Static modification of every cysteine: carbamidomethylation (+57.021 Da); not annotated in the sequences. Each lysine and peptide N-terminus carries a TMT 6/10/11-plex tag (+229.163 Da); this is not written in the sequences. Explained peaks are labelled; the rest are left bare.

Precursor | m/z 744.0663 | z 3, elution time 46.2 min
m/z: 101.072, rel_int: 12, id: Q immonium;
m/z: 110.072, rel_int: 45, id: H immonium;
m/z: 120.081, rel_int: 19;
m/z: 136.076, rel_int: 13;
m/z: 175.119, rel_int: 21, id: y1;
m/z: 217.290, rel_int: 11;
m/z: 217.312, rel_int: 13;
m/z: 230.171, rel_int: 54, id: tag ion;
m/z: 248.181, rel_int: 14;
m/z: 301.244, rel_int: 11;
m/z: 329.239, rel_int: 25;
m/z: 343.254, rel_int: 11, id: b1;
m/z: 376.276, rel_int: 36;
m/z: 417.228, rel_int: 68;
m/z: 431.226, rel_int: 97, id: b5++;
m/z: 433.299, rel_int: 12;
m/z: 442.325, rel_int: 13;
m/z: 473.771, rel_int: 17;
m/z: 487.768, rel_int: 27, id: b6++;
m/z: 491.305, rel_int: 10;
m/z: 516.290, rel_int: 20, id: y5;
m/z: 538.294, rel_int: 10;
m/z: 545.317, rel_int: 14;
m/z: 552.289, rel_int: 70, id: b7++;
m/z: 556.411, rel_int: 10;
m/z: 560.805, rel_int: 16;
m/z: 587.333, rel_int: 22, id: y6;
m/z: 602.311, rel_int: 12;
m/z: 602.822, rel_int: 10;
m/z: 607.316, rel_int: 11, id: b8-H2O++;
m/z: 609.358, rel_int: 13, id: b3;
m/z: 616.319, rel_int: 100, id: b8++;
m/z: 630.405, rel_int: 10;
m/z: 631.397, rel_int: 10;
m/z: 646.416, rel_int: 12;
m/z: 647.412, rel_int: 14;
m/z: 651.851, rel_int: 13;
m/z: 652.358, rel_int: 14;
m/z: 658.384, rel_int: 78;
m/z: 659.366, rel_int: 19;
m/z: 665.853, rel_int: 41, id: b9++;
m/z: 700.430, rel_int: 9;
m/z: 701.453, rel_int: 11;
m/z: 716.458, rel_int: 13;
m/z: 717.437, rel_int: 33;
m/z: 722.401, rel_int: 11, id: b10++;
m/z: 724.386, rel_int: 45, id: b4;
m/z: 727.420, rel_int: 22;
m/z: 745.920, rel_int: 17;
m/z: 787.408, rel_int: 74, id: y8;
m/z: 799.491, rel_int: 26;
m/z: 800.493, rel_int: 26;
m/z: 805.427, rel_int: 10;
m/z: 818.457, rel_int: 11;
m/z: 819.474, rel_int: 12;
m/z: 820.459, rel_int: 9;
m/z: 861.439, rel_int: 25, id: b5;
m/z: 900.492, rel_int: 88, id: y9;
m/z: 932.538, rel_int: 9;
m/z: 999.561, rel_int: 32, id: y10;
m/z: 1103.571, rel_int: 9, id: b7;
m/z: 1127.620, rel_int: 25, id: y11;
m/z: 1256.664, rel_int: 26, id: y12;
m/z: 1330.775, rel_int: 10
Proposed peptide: LHEDHLEQVLEAAAQAAR
Probability correct: 99%
Modified residues: only the fixed ones; Elemental formula: C93[13C]4H157N28[15N]O31; Calculated mass: 2229.1705 Da; Matched intensity: 55%; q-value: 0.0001; Precursor neutral mass: 2229.177 Da

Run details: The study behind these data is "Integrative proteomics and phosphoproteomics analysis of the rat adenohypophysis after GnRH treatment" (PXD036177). The biological source of the sample is Rattus norvegicus. Conditions of this sample: material: adenohypophysis; multiplexed conditions: negative control and GnRH (gonadorelin) treated. Digest: trypsin. The fragmentation method was HCD, and the measurements were made on Q Exactive HF.